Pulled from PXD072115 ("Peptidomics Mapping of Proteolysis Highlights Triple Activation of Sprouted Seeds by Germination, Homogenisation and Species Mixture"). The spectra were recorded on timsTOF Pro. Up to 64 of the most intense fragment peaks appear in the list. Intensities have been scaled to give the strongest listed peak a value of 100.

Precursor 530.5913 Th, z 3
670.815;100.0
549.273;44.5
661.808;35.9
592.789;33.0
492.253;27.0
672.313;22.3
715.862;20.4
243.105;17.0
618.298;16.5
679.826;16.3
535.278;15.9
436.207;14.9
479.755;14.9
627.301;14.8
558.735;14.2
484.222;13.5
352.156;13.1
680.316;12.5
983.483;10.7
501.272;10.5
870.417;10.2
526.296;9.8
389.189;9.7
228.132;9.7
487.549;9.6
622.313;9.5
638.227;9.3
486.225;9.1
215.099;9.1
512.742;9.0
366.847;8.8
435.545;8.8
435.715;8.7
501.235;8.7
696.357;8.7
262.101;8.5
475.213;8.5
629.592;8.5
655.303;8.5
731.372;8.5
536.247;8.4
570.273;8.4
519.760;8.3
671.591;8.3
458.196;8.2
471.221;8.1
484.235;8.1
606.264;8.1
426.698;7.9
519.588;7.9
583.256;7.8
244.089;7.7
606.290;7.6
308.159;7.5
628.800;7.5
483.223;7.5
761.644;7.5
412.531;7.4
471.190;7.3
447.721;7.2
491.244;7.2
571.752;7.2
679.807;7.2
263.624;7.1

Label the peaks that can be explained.
m/z 263.624: b4^2+
m/z 583.256: b5
m/z 870.417: b8
m/z 435.715: b8^2+
m/z 983.483: b9
m/z 492.253: b9^2+
m/z 549.273: b10^2+
m/z 592.789: b11^2+
m/z 679.826: b13^2+
m/z 215.099: y2-NH3
m/z 475.213: y5-H2O
m/z 426.698: b8-H2O^2+
m/z 627.301: b12-H2O^2+
m/z 670.815: b13-H2O^2+
m/z 262.101: internal SSS

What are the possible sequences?
HMKEGSSIINSSSVN
Confidence: 99%

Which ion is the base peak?
That peak, m/z 670.815, is b13-H2O^2+: the first 13 residues (HMKEGSSIINSSS), charge 2+ after loss of water.

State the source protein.
NADPH-dependent aldehyde reductase 1, chloroplastic-like (LOC101505375, A0A1S2YP40, Cicer arietinum), residues 172 to 186.

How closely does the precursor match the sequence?
Against the calculated m/z of 530.5911, the error is +0.3 ppm.